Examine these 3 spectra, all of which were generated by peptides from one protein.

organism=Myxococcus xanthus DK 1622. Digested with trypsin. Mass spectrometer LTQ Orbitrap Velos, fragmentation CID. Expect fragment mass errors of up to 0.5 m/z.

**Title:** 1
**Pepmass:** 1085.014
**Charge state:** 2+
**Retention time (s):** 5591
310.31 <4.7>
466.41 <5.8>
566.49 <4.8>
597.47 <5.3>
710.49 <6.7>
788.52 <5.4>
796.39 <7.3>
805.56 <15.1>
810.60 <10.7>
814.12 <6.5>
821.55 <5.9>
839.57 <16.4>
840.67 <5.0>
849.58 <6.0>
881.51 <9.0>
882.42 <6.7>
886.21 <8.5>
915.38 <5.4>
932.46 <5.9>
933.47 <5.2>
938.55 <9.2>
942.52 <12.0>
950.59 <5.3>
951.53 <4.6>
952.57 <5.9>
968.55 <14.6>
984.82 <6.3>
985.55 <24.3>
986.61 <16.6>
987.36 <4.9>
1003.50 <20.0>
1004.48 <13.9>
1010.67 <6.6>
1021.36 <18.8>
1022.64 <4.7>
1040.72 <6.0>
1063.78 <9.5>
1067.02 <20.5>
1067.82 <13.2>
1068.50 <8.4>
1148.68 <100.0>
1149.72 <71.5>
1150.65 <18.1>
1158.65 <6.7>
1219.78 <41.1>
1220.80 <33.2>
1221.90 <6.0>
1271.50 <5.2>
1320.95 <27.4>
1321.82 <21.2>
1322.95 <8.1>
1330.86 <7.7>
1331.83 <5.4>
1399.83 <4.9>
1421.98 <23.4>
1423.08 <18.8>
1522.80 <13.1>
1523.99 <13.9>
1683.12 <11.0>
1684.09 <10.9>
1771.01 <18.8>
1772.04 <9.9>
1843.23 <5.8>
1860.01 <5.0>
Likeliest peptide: ANGDEC(+57.02)TTTAPLVELMGVYK
ID confidence: 0.99
Alternatives: none found
Ion assignments:
1148.68  y10+
1149.72  y10+ 13C
1219.78  y11+
1220.80  y11+ 13C
1320.95  y12+
1421.98  y13+
1321.82  y12+ 13C
1003.50  b10-H2O+
1021.36  b10+
1423.08  y13+ 13C
839.57  y7+
1523.99  y14+ 13C
1522.80  y14+
1683.12  y15+
1684.09  y15+ 13C
938.55  y8+
1330.86  b13+
710.49  y6+
1040.72  y19-H2O++
849.58  b8+
932.46  b9-H2O+
466.41  y4+
1331.83  b13+ 13C
950.59  b9+
597.47  y5+
1860.01  b18+
840.67  y7+ 13C
310.31  y2+

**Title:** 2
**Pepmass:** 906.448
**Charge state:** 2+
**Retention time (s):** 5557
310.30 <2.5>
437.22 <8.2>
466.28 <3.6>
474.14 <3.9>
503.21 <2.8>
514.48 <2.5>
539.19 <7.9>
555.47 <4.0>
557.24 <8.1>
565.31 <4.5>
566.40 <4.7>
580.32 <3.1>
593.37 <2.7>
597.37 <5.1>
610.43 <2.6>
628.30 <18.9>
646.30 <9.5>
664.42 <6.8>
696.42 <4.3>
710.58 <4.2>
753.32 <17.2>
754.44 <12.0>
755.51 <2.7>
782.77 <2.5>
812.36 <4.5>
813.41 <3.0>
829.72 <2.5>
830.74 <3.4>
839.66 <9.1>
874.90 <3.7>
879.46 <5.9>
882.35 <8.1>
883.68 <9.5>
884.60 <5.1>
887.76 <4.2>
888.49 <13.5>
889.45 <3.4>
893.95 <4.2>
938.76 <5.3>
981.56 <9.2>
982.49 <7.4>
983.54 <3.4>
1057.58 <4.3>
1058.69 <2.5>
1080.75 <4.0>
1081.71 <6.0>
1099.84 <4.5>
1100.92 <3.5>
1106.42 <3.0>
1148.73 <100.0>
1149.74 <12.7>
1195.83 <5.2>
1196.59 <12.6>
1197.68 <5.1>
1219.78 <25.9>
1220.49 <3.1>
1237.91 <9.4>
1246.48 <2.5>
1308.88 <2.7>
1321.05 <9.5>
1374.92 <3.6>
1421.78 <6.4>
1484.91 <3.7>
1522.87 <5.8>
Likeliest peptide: EC(+57.02)TTTAPLVELMGVYK
ID confidence: 0.99
Alternatives: none found
Ion assignments:
1148.73  y10+
1219.78  y11+
753.32  y14-H2O++
1149.74  y10+ 13C
646.30  b6-H2O+
1321.05  y12+
839.66  y7+
664.42  b6+
1421.78  y13+
1522.87  y14+
938.76  y8+
597.37  y5+
565.31  a5+
710.58  y6+
474.14  b4-H2O+
1484.91  b14-H2O+
466.28  y4+
580.32  y5-NH3+
593.37  b5+
610.43  y11++
310.30  y2+

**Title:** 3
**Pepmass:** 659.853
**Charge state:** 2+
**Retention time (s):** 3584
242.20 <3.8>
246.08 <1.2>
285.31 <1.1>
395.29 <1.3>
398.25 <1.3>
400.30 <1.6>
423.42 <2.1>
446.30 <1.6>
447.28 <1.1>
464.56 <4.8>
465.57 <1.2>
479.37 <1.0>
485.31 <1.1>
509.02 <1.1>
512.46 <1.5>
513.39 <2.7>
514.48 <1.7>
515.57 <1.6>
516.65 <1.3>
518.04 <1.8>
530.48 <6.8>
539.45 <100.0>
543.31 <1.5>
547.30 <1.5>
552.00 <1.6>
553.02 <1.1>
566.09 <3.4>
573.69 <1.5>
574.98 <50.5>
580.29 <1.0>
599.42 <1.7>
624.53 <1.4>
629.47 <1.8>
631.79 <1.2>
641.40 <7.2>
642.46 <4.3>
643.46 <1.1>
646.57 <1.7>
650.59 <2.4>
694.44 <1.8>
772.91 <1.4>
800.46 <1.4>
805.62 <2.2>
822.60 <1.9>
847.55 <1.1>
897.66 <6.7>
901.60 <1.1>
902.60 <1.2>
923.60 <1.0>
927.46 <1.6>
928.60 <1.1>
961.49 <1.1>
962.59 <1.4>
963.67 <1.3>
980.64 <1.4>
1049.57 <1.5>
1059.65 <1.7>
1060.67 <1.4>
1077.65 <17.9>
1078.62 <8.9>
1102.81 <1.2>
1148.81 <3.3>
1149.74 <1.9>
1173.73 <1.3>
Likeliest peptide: AVAPGTQFTGELK
ID confidence: 0.99
Alternatives: none found
Ion assignments:
539.45  y10++
574.98  y11++
1077.65  y10+
1078.62  y10+ 13C
242.20  b3+
566.09  y11-H2O++
1148.81  y11+
805.62  y7-NH3+
1149.74  y11+ 13C

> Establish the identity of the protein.
Putative lipoprotein MlpA (mlpA, P38371).

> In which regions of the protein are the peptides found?
ANGDECTTTAPLVELMGVYK (52-71), ECTTTAPLVELMGVYK (56-71), AVAPGTQFTGELK (156-168).

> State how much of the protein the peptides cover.
33/236 residues (14%).